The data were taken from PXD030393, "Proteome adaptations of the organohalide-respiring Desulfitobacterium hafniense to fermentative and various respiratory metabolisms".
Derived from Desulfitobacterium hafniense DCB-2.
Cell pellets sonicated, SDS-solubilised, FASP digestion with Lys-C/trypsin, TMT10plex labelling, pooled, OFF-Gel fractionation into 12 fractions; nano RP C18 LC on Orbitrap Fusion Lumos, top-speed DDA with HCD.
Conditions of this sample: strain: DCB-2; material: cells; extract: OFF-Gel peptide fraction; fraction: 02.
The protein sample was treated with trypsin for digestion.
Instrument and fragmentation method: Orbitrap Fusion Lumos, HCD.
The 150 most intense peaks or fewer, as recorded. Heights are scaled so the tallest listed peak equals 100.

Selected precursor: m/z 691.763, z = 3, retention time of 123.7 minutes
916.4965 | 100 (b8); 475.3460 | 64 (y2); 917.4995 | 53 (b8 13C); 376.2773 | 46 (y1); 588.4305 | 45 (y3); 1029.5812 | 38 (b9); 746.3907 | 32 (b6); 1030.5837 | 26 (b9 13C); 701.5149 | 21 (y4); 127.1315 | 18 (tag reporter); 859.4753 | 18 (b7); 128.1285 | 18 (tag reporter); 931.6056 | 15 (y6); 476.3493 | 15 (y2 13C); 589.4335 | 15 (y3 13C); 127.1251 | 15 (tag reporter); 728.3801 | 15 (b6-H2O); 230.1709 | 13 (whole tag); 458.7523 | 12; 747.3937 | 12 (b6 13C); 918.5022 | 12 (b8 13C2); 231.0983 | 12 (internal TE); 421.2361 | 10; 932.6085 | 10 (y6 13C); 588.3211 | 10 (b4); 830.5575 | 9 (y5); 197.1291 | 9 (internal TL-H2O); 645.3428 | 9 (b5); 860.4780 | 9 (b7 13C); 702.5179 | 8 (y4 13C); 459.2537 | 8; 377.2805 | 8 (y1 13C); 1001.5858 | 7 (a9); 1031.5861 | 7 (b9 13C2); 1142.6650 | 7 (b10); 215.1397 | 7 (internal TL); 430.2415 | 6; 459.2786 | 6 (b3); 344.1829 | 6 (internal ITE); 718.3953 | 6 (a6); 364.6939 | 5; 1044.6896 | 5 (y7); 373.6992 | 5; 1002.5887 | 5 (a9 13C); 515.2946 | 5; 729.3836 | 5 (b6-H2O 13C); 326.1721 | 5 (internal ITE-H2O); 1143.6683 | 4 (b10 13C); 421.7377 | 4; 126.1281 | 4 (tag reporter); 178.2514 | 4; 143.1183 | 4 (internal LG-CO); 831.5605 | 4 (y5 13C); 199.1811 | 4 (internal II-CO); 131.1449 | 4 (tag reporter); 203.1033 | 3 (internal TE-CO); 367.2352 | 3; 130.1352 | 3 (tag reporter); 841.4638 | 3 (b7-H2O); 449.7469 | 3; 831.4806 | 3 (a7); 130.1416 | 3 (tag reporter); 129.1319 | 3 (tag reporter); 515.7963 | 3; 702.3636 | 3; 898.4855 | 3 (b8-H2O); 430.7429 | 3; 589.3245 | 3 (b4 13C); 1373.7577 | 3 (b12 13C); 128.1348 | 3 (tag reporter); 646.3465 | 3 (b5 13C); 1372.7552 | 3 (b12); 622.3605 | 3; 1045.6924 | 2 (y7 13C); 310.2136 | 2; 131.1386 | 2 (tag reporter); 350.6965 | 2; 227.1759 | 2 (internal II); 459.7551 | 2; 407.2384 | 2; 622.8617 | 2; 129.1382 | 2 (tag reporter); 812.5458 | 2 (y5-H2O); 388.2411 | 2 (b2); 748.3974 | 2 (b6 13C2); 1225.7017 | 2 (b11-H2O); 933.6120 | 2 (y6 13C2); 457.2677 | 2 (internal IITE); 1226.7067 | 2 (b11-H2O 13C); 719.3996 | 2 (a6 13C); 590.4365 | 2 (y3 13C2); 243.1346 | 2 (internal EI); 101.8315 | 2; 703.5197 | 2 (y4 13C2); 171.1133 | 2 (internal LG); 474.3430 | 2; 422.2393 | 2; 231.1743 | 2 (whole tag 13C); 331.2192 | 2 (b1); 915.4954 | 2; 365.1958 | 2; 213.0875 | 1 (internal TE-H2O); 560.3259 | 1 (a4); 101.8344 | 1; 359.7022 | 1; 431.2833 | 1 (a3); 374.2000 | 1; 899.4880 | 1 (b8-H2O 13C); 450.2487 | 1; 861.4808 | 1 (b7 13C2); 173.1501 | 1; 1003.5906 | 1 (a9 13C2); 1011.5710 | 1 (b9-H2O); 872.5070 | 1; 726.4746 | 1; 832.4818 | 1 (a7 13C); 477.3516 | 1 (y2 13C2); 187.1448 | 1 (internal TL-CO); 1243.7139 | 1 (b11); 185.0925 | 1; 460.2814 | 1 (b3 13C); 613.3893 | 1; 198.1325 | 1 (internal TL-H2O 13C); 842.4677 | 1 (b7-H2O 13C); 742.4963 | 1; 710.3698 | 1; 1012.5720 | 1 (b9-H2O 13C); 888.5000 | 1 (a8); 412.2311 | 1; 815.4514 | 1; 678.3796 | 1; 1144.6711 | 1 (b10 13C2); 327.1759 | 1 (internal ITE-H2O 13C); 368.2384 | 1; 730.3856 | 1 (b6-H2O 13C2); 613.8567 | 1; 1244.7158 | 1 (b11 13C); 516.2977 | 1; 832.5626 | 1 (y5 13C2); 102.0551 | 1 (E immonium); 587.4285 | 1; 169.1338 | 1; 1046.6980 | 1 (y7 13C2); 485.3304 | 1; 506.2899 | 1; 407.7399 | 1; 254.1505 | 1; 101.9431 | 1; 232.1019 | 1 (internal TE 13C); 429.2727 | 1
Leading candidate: [TMT6plex]-TGAEGTLGIITEIIVK[TMT6plex] [99%]
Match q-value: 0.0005 | Source protein: FAD linked oxidase domain protein (Dhaf_4518, B8FWM1) | Protein positions: 198-213